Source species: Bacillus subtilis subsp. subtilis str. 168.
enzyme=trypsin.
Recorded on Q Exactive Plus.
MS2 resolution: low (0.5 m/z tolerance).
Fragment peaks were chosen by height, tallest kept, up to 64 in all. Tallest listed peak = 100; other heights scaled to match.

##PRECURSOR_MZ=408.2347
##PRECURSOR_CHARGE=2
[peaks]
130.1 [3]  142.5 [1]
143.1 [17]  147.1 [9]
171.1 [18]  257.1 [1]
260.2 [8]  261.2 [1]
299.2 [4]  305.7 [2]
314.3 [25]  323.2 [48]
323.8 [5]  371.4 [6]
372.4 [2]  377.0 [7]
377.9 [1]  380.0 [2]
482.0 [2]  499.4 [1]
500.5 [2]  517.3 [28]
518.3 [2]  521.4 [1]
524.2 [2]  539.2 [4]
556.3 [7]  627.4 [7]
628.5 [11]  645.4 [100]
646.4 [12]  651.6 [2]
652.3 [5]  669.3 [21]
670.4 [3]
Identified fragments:
  147.1 y1+ +K
  260.2 y2+ +I
  517.3 y4+ +QE
  645.4 y5+ +Q
  323.2 y5++
  380.0 y6++ +I
  171.1 b2+ +GI
  299.2 b3+ +Q
  556.3 b5+ +QE
  669.3 b6+ +I
  130.1 y1-NH3+
  627.4 y5-H2O+
  314.3 y5-H2O++
  539.2 b5-NH3+
  652.3 b6-NH3+
  143.1 a2+
  518.3 y4+ M+1
  646.4 y5+ M+1
  670.4 b6+ M+1
Leading candidate: GIQQEIK
Estimated probability: 0.95
Chemical formula: C35H62N10O12
Theoretical neutral mass: 814.4549 Da
Precursor mass error: -0.0 ppm
Intensity explained: 87%
Backbone bonds with an ion: 5 of 6
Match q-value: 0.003
Protein match: Phosphoserine phosphatase RsbU (rsbU, P40399)
Protein positions: 92-98
Neutral mass: 814.455 Da
Residues whose order the peaks leave open: Q4-E5